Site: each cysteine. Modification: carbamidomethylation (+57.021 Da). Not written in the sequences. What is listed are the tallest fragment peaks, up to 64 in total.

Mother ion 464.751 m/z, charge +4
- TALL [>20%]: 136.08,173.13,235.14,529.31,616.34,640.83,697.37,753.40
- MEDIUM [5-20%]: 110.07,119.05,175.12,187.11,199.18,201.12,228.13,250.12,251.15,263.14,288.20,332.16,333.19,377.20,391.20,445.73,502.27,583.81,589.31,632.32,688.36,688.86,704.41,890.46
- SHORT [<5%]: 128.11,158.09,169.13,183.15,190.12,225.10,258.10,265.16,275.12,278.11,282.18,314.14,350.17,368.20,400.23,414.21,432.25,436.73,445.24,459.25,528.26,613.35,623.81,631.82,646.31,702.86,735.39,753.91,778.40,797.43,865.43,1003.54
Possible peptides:
1. YVSIINYLHHSPVGTR, probability 99%
Mods: none
Theoretical neutral mass: 1854.9741 Da
Matched intensity: 89%
From protein: Protein O-mannose kinase (POMK, Q9H5K3)
Measured neutral mass: 1854.975 Da
Ion assignments: 110.07 = imm H, 136.08 = imm Y, 158.09 = y1-NH3, 173.13 = internal-SI-CO, 175.12 = y1, 187.11 = internal-VS, 201.12 = internal-SI, 225.10 = internal-HS, 228.13 = internal-IN, 235.14 = a2, 250.12 = internal-NY-CO, 251.15 = internal-LH, 263.14 = b2, 265.16 = y5^2+, 275.12 = internal-HH, 278.11 = internal-NY, 332.16 = b3-H2O, 333.19 = y3, 350.17 = b3, 368.20 = y7-H2O^2+, 377.20 = y7^2+, 391.20 = internal-INY, 414.21 = internal-YLH, 432.25 = y4, 436.73 = y8-H2O^2+, 445.24 = b4-H2O, 445.73 = y8^2+, 502.27 = y9^2+, 528.26 = internal-NYLH, 529.31 = y5, 583.81 = y10^2+, 616.34 = y6, 631.82 = y11-H2O^2+, 632.32 = y11-NH3^2+, 640.83 = y11^2+, 688.36 = y12-H2O^2+, 688.86 = y12-NH3^2+, 697.37 = y12^2+, 735.39 = y7-H2O, 753.40 = y7, 753.91 = y13^2+, 797.43 = y14^2+, 890.46 = y8, 1003.54 = y9

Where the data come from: The sample comes from Homo sapiens. For these spectra the fragmentation method was HCD.